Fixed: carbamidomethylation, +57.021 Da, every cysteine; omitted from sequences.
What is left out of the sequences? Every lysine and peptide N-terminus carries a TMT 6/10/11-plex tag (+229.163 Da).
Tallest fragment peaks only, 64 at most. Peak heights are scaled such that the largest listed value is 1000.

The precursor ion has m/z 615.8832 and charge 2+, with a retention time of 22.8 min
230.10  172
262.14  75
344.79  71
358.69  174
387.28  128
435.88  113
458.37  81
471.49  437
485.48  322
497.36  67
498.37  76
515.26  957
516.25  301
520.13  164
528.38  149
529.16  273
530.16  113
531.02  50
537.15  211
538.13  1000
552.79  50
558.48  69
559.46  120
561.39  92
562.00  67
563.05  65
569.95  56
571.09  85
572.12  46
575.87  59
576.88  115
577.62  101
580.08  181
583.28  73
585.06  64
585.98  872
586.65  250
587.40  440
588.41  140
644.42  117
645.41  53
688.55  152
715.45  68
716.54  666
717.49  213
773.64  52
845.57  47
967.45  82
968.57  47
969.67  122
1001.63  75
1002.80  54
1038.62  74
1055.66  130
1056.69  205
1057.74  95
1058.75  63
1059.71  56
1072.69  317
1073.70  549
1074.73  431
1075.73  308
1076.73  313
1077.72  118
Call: KEGPVSR
Confidence: very high, 99%
Could also be: none
Elemental formula: C48[13C]8H97N13[15N]2O15 | Monoisotopic mass: 1229.7498 Da | Precursor error: +1.7 ppm | Bond coverage: 6 of 6 | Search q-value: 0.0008 | Measured neutral mass: 1229.752 Da | Residues whose order the peaks leave open: none
Fragment annotation:
262.14	y2
458.37	y4
515.26	y5
644.42	y6
587.40	b1
716.54	b2
773.64	b3
435.88	b4(2+)
969.67	b5
485.48	b5(2+)
1056.69	b6
497.36	y5-18
498.37	y5-17
1038.62	b6-18
559.46	a1
688.55	a2
516.25	y5 iso1
588.41	b1 iso1
645.41	y6 iso1
717.49	b2 iso1
1057.74	b6 iso1

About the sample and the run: The sample was taken from Pelagomonas calceolata. Digestion: trypsin. Acquisition: CID on LTQ Orbitrap Velos. Fragment masses are of low resolution, good to about 0.5 m/z.